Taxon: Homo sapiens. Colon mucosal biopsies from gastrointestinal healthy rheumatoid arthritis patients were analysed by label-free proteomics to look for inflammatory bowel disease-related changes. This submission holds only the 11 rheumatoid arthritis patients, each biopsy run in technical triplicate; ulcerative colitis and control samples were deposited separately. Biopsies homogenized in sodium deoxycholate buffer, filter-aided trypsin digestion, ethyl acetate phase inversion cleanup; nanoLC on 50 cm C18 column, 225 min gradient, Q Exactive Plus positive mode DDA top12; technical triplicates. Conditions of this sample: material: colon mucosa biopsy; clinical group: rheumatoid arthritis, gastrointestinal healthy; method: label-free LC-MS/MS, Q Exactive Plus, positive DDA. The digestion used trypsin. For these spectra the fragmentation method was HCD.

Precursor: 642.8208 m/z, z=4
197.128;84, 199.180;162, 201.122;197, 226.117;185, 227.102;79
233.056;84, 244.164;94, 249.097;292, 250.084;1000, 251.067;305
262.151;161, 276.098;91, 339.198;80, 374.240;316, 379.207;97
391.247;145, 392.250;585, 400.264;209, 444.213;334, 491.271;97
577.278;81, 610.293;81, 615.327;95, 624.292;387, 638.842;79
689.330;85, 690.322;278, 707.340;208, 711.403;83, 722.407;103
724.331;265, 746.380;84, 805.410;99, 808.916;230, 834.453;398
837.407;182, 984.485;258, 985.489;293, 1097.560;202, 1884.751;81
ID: QHIVNDMNPGNLHLFINAYNSR picked at isotope +1
Probability correct: 60%
Also possible: QHIVNDMNPGN[+0.9840]LHLFINAYNSR (prob. 30%)
A deamidated peptide is hard to tell from a heavier isotope of the unmodified one.
From protein: Protein NDRG1 (NDRG1, Q92597); Position in protein: 213-234; Protein's organism: Homo sapiens; Precursor neutral mass: 2567.254 Da (M+1 peak)
Matched peaks, assuming the first:
197.128;84 = ?, 199.180;162 = ?, 201.122;197 = ?, 226.117;185 = ?, 227.102;79 = ?
233.056;84 = ?, 244.164;94 = ?, 249.097;292 = b2-NH3, 250.084;1000 = ?, 251.067;305 = ?
262.151;161 = y2, 276.098;91 = ?, 339.198;80 = ?, 374.240;316 = internal LFI, 379.207;97 = b3
391.247;145 = ?, 392.250;585 = ?, 400.264;209 = ?, 444.213;334 = ?, 491.271;97 = ?
577.278;81 = ?, 610.293;81 = y5, 615.327;95 = ?, 624.292;387 = ?, 638.842;79 = ?
689.330;85 = b6-H2O, 690.322;278 = b6-NH3, 707.340;208 = b6, 711.403;83 = ?, 722.407;103 = ?
724.331;265 = y6, 746.380;84 = ?, 805.410;99 = ?, 808.916;230 = ?, 834.453;398 = ?
837.407;182 = y7, 984.485;258 = y8, 985.489;293 = y8 M+1, 1097.560;202 = y9, 1884.751;81 = ?